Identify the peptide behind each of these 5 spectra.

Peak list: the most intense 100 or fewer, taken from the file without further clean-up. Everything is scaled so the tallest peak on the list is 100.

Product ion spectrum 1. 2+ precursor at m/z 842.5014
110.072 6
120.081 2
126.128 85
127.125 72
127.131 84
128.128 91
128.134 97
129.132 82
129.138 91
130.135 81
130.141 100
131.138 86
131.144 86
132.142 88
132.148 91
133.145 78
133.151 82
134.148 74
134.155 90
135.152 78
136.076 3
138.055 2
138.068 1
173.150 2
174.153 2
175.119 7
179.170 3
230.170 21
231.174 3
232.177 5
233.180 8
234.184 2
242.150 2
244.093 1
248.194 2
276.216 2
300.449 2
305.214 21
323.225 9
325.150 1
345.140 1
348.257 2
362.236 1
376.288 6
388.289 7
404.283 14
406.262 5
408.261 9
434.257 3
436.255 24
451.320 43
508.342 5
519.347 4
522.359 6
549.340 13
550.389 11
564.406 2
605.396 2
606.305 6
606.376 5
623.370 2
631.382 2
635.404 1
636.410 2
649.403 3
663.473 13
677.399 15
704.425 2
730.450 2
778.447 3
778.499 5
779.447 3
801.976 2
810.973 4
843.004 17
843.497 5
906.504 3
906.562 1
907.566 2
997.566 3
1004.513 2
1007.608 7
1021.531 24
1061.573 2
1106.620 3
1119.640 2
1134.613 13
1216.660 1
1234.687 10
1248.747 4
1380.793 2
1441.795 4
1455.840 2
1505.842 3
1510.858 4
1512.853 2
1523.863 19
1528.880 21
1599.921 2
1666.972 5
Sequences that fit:
1. (tmtpro)-MLQTQDLVK(tmtpro) - very high
Elemental formula: C62[13C]14H132N14[15N]4O21S
Precursor error: -0.2 ppm
Taxon: Homo sapiens
Specificity: one end was not made by the enzyme
Fragment annotation: 126.128 -> reporter ion, 127.125 -> reporter ion, 127.131 -> reporter ion, 128.128 -> reporter ion, 128.134 -> reporter ion, 129.132 -> reporter ion, 129.138 -> reporter ion, 130.135 -> reporter ion, 130.141 -> reporter ion, 131.138 -> reporter ion, 131.144 -> reporter ion, 132.142 -> reporter ion, 132.148 -> reporter ion, 133.145 -> reporter ion, 133.151 -> reporter ion, 134.148 -> reporter ion, 134.155 -> reporter ion, 135.152 -> reporter ion, 305.214 -> intact tag, 345.140 -> int. TQD, 408.261 -> a1, 436.255 -> b1, 451.320 -> y1, 549.340 -> b2, 550.389 -> y2, 649.403 -> a3, 663.473 -> y3, 677.399 -> b3, 778.447 -> b4, 778.499 -> y4, 906.504 -> b5, 906.562 -> y5, 907.566 -> y5+i, 1004.513 -> b6-NH3, 1007.608 -> y6, 1021.531 -> b6, 1106.620 -> a7, 1134.613 -> b7, 1216.660 -> b8-NH3, 1248.747 -> y8

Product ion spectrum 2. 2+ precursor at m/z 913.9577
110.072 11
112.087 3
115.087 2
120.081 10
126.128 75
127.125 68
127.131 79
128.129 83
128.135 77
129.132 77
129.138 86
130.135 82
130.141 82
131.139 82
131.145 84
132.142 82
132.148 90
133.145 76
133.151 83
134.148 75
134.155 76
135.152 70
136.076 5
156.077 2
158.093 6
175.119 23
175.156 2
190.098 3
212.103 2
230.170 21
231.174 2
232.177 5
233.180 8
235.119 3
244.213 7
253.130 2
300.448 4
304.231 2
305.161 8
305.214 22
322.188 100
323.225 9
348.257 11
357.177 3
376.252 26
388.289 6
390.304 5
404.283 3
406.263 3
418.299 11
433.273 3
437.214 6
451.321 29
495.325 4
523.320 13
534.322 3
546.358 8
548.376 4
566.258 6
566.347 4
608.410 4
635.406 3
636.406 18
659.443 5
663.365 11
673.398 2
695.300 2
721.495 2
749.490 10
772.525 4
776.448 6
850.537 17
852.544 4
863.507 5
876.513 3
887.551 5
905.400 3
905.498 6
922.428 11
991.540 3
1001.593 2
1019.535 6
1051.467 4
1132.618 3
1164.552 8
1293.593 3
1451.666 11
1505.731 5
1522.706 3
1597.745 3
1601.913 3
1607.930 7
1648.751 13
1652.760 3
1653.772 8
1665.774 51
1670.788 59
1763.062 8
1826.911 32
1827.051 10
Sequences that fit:
1. (tmtpro)-AGTQ(deam)IENIEEDFR - very high
Elemental formula: C72[13C]7H124N18[15N]2O29
Precursor error: -0.6 ppm
Fragment annotation: 112.087 -> immonium R-NH3, 120.081 -> immonium F, 126.128 -> reporter ion, 127.125 -> reporter ion, 127.131 -> reporter ion, 128.129 -> reporter ion, 128.135 -> reporter ion, 129.132 -> reporter ion, 129.138 -> reporter ion, 130.135 -> reporter ion, 130.141 -> reporter ion, 131.139 -> reporter ion, 131.145 -> reporter ion, 132.142 -> reporter ion, 132.148 -> reporter ion, 133.145 -> reporter ion, 133.151 -> reporter ion, 134.148 -> reporter ion, 134.155 -> reporter ion, 135.152 -> reporter ion, 158.093 -> y1-NH3, 175.119 -> y1, 305.161 -> y2-NH3, 305.214 -> intact tag, 322.188 -> y2, 348.257 -> a1, 357.177 -> int. IEN, 376.252 -> b1, 433.273 -> b2, 437.214 -> y3, 534.322 -> b3, 566.258 -> y4, 663.365 -> b4, 695.300 -> y5, 776.448 -> b5, 905.400 -> y7-NH3, 905.498 -> b6, 922.428 -> y7, 991.540 -> a7, 1019.535 -> b7, 1051.467 -> y8, 1132.618 -> b8, 1164.552 -> y9, 1293.593 -> y10, 1451.666 -> y12, 1505.731 -> b11, 1826.911 -> parent

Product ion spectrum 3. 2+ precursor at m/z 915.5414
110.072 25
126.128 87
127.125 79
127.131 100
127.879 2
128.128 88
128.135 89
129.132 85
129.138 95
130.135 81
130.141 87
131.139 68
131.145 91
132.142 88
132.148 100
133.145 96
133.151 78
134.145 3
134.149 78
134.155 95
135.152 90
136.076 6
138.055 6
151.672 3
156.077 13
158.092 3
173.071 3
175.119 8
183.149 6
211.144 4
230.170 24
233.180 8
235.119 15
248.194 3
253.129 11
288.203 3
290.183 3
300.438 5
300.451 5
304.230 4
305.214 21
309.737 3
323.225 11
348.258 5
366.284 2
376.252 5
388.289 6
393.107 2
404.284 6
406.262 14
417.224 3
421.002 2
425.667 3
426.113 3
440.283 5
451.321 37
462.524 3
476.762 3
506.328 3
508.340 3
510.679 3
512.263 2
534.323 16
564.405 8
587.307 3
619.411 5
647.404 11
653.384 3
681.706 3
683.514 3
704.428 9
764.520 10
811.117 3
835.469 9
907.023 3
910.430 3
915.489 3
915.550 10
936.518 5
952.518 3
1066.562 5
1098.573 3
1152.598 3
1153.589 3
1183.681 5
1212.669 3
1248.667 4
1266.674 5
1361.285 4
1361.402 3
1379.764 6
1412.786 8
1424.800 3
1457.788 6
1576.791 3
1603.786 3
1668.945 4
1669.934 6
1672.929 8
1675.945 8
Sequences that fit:
1. (tmtpro)-TQIGMTESLLK(tmtpro) via the M+1 peak - very high
Elemental formula: C68[13C]14H143N15[15N]4O24S
Taxon: Homo sapiens
Fragment annotation: 126.128 -> reporter ion, 127.125 -> reporter ion, 127.131 -> reporter ion, 128.128 -> reporter ion, 128.135 -> reporter ion, 129.132 -> reporter ion, 129.138 -> reporter ion, 130.135 -> reporter ion, 130.141 -> reporter ion, 131.139 -> reporter ion, 131.145 -> reporter ion, 132.142 -> reporter ion, 132.148 -> reporter ion, 133.145 -> reporter ion, 133.151 -> reporter ion, 134.145 -> reporter ion, 134.149 -> reporter ion, 134.155 -> reporter ion, 135.152 -> reporter ion, 305.214 -> intact tag, 406.262 -> b1, 451.321 -> y1, 506.328 -> a2, 534.323 -> b2, 564.405 -> y2, 619.411 -> a3, 647.404 -> b3, 704.428 -> b4, 764.520 -> y4, 835.469 -> b5, 936.518 -> b6, 1152.598 -> b8

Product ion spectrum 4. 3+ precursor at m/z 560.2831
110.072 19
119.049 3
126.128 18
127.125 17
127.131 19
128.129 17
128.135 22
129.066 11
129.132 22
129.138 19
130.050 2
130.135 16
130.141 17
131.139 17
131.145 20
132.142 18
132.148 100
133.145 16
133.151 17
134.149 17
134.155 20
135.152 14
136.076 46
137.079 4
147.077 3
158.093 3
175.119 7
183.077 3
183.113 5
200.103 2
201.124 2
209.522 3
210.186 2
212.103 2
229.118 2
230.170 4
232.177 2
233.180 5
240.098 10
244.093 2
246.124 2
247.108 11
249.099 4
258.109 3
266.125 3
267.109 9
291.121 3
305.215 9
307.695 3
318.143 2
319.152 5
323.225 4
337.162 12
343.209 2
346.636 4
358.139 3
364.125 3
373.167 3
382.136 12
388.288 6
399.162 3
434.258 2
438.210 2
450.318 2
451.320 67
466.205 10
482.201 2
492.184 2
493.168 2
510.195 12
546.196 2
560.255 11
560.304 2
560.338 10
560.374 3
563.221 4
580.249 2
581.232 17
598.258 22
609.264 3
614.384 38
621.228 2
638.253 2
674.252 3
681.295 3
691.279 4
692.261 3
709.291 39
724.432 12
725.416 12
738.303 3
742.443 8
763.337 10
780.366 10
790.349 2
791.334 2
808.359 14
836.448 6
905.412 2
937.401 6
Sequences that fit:
1. AQHEDQVEQYK(tmtpro) - very high
Elemental formula: C66[13C]7H112N18[15N]2O25
Precursor error: -0.5 ppm
Taxon: Homo sapiens
Fragment annotation: 110.072 -> immonium H, 126.128 -> reporter ion, 127.125 -> reporter ion, 127.131 -> reporter ion, 128.129 -> reporter ion, 128.135 -> reporter ion, 129.132 -> reporter ion, 129.138 -> reporter ion, 130.135 -> reporter ion, 130.141 -> reporter ion, 131.139 -> reporter ion, 131.145 -> reporter ion, 132.142 -> reporter ion, 132.148 -> reporter ion, 133.145 -> reporter ion, 133.151 -> reporter ion, 134.149 -> reporter ion, 134.155 -> reporter ion, 135.152 -> reporter ion, 136.076 -> immonium Y, 137.079 -> immonium Y+i, 183.077 -> b2-NH3, 200.103 -> b2, 201.124 -> int. VE-CO, 229.118 -> int. VE, 240.098 -> int. EQ-H2O, 244.093 -> int. DQ, 249.099 -> int. HE-H2O, 258.109 -> int. EQ, 266.125 -> int. QH, 267.109 -> int. HE, 291.121 -> b5^2, 305.215 -> intact tag, 307.695 -> y2^2, 319.152 -> b3-H2O, 337.162 -> b3, 346.636 -> b6-NH3^2, 364.125 -> int. HED-H2O, 382.136 -> int. HED, 438.210 -> a4, 451.320 -> y1, 466.205 -> b4, 510.195 -> int. QHED, 563.221 -> b5-H2O, 581.232 -> b5, 614.384 -> y2, 681.295 -> a6, 691.279 -> b6-H2O, 692.261 -> b6-NH3, 709.291 -> b6, 724.432 -> y3-H2O, 725.416 -> y3-NH3, 742.443 -> y3, 780.366 -> a7, 790.349 -> b7-H2O, 791.334 -> b7-NH3, 808.359 -> b7, 937.401 -> b8

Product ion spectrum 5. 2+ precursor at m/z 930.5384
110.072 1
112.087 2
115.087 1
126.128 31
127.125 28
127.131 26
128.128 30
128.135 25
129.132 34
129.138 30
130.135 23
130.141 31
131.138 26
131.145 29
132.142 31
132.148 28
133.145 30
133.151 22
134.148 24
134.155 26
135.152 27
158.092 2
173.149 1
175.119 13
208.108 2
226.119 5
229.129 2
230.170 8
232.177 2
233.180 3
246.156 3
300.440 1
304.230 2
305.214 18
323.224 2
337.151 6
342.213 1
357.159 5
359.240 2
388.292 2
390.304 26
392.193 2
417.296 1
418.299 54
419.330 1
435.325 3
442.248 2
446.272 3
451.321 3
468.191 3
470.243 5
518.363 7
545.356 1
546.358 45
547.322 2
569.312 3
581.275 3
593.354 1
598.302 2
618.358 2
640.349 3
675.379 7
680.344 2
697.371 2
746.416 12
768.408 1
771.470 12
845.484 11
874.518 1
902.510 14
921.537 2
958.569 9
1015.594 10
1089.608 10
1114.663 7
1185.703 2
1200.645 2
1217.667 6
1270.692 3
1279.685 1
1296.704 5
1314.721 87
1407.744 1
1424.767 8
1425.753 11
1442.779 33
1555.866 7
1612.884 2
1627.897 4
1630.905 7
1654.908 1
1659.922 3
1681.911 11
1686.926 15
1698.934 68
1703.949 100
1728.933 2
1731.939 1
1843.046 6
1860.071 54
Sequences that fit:
1. (tmtpro)-IQPQMLVAGATSIAR - very high
Elemental formula: C75[13C]7H143N21[15N]2O23S
Precursor error: -0.1 ppm
Taxon: Homo sapiens
Specificity: one end was not made by the enzyme
Fragment annotation: 112.087 -> immonium R-NH3, 126.128 -> reporter ion, 127.125 -> reporter ion, 127.131 -> reporter ion, 128.128 -> reporter ion, 128.135 -> reporter ion, 129.132 -> reporter ion, 129.138 -> reporter ion, 130.135 -> reporter ion, 130.141 -> reporter ion, 131.138 -> reporter ion, 131.145 -> reporter ion, 132.142 -> reporter ion, 132.148 -> reporter ion, 133.145 -> reporter ion, 133.151 -> reporter ion, 134.148 -> reporter ion, 134.155 -> reporter ion, 135.152 -> reporter ion, 158.092 -> y1-NH3, 175.119 -> y1, 226.119 -> int. QP, 229.129 -> y2-NH3, 246.156 -> y2, 305.214 -> intact tag, 342.213 -> y3-NH3, 357.159 -> int. PQM, 359.240 -> y3, 390.304 -> a1, 418.299 -> b1, 446.272 -> y4, 470.243 -> int. PQML, 518.363 -> a2, 546.358 -> b2, 547.322 -> y5, 569.312 -> int. PQMLV, 618.358 -> y6, 640.349 -> int. PQMLVA, 675.379 -> y7, 746.416 -> y8, 771.470 -> b4, 845.484 -> y9, 874.518 -> a5, 902.510 -> b5, 921.537 -> parent-H2O^2, 958.569 -> y10, 1015.594 -> b6, 1089.608 -> y11, 1114.663 -> b7, 1185.703 -> b8, 1200.645 -> y12-NH3, 1217.667 -> y12, 1296.704 -> y13-H2O, 1314.721 -> y13, 1424.767 -> y14-H2O, 1425.753 -> y14-NH3, 1442.779 -> y14, 1860.071 -> parent

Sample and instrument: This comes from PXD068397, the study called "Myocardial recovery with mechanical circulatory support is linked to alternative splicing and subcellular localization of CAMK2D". In terms of species, the sample is from Homo sapiens. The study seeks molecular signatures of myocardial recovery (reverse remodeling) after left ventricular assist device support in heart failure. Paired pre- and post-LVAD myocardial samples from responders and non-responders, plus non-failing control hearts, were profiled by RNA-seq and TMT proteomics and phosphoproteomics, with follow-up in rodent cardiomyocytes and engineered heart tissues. Proteolytic enzyme: trypsin. Note that the instrument was Q Exactive HF-X. The software merged each recognised isotope cluster into one peak at charge 1.